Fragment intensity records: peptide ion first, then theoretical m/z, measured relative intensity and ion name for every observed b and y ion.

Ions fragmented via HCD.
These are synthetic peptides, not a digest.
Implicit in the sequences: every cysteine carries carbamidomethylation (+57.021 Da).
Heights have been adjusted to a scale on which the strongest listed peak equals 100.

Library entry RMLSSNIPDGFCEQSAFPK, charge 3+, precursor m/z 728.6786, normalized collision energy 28
147.113=5 (y1)
244.166=38 (y2)
244.636=1 (b4++)
391.234=12 (y3)
401.233=5 (b3)
401.716=3 (b7++)
462.271=4 (y4)
483.721=5 (y8++)
488.265=4 (b4)
549.303=8 (y5)
575.297=4 (b5)
677.362=9 (y6)
689.340=100 (b6)
691.806=80 (y12++)
748.348=4 (y13++)
802.424=85 (b7)
805.369=1 (y14++)
806.404=13 (y7)
966.435=21 (y8)
970.935=1 (b17++)
1014.504=8 (b9)
1071.525=9 (b10)
1113.503=5 (y9)
1170.525=9 (y10)
1218.594=4 (b11)
1285.552=8 (y11)
1382.604=34 (y12)

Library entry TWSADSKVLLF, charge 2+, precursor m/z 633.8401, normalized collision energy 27
166.086=52 (y1)
279.170=25 (y2)
288.134=87 (b2)
375.166=12 (b3)
446.203=1 (b4)
494.759=6 (b9++)
551.301=6 (b10++)
561.230=4 (b5)
706.450=9 (y6)
821.477=14 (y7)
875.426=18 (b8)
892.514=18 (y8)
979.546=100 (y9)
988.510=38 (b9)
1101.594=17 (b10)

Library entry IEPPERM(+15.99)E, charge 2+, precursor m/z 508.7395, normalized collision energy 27
243.134=12 (b2)
339.150=3 (y5++)
387.676=100 (y6++)
677.292=7 (y5)
774.345=29 (y6)

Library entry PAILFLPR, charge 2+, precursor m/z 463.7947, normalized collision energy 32
169.097=100 (b2)
175.119=6 (y1)
272.172=15 (y2)
282.181=37 (b3)
385.256=15 (y3)
395.265=4 (b4)
532.324=65 (y4)
542.334=2 (b5)
645.408=94 (y5)
758.492=77 (y6)
829.529=70 (y7)

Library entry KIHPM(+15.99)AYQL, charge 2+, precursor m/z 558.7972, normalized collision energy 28
132.102=18 (y1)
242.186=7 (b2)
260.160=20 (y2)
312.170=3 (b5++)
347.689=7 (b6++)
379.245=100 (b3)
423.224=3 (y3)
429.221=29 (b7++)
493.250=77 (b8++)
623.333=10 (b5)
694.370=25 (b6)
738.349=53 (y6)
857.434=61 (b7)
875.408=6 (y7)
985.492=30 (b8)

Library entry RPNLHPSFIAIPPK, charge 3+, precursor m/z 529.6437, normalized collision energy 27
147.113=4 (y1)
171.113=2 (y3++)
244.166=19 (y2)
309.677=14 (b5++)
341.218=78 (y3)
358.204=2 (b6++)
401.720=12 (b7++)
454.302=10 (y4)
475.254=12 (b8++)
481.288=9 (b4)
485.292=46 (y9++)
525.340=5 (y5)
531.796=32 (b9++)
553.821=3 (y10++)
567.314=100 (b10++)
610.364=5 (y11++)
618.347=56 (b5)
623.856=28 (b11++)
638.424=5 (y6)
672.383=2 (b12++)
715.911=1 (y13++)
785.492=7 (y7)
872.524=6 (y8)
969.577=7 (y9)
1133.621=3 (b10)
1246.705=1 (b11)

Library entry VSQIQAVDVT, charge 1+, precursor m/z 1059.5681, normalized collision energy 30
315.166=91 (b3)
428.250=56 (b4)
556.309=33 (b5)
627.346=100 (b6)
726.414=22 (b7)
841.441=26 (b8)
940.510=12 (b9)

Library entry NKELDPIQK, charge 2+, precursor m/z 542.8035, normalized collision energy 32
147.113=14 (y1)
243.145=19 (b2)
275.171=25 (y2)
349.179=3 (b6++)
372.188=21 (b3)
388.255=3 (y3)
485.308=100 (y4)
485.782=14 (y8++)
600.299=29 (b5)
697.352=5 (b6)
713.419=30 (y6)
810.436=15 (b7)
842.462=59 (y7)
938.494=3 (b8)

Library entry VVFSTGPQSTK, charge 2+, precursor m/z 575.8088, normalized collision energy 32
147.113=2 (y1)
199.144=51 (b2)
248.160=2 (y2)
280.656=2 (y5++)
335.193=8 (y3)
346.213=4 (b3)
359.690=3 (y7++)
476.740=2 (y9++)
560.304=17 (y5)
617.325=32 (y6)
718.373=33 (y7)
805.405=49 (y8)
952.473=100 (y9)
1051.542=6 (y10)